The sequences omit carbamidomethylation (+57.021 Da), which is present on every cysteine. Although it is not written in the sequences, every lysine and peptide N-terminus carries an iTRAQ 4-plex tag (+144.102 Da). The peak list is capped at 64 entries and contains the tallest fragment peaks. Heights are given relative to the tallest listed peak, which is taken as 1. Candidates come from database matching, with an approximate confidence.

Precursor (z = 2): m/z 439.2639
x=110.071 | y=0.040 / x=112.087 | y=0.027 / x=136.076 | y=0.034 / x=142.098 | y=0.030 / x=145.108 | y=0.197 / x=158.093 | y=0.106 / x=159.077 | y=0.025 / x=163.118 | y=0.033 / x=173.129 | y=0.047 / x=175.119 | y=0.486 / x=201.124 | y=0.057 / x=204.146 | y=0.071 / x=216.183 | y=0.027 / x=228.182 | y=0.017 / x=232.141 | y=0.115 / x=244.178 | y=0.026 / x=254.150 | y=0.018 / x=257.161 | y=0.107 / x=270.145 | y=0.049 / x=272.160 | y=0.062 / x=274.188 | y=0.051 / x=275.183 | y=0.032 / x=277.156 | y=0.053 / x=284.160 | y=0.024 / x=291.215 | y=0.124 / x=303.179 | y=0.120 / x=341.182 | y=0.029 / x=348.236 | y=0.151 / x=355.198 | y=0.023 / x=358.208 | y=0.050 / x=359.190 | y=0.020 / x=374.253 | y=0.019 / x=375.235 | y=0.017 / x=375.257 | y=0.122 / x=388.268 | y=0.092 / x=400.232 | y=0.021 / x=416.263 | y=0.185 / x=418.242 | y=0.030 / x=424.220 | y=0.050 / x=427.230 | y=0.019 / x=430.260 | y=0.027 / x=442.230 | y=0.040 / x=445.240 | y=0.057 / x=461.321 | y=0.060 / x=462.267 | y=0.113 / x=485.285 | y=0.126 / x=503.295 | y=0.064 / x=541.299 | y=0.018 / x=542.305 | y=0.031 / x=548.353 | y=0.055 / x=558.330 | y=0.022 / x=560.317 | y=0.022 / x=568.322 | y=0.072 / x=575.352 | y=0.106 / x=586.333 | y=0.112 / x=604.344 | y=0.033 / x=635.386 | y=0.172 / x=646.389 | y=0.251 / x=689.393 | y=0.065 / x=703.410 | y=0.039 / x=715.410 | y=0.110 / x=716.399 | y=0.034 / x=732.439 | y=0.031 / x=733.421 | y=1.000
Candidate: SALSTVR - 0.50; alternatively SAISTVR - 0.50
Precursor neutral mass: 876.513 Da
Ion assignments for the first candidate: 175.119: y1, 274.188: y2, 375.235: y3, 462.267: y4, 575.352: y5, 646.389: y6, 232.141: b1, 303.179: b2, 416.263: b3, 503.295: b4, 604.344: b5, 703.410: b6, 158.093: y1-NH3, 257.161: y2-NH3, 358.208: y3-NH3, 445.240: y4-NH3, 558.330: y5-NH3, 485.285: b4-H2O, 586.333: b5-H2O, 204.146: a1, 275.183: a2, 388.268: a3, 430.260: parent-H2O^2, 173.129: internal-LS-CO, 201.124: internal-LS, 254.150: internal-ALS-H2O, 272.160: internal-ALS, 112.087: immonium R-NH3, 145.108: cleaved tag

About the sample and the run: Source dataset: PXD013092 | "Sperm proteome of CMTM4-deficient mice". The sample analysed here came from Mus musculus. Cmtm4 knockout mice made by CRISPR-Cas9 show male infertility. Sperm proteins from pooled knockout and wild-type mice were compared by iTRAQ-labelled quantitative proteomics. Recorded for this sample: material: sperm; itraq mix: Cmtm4 knockout and wild type. The peptides result from digestion with trypsin. Note that the instrument was Q Exactive.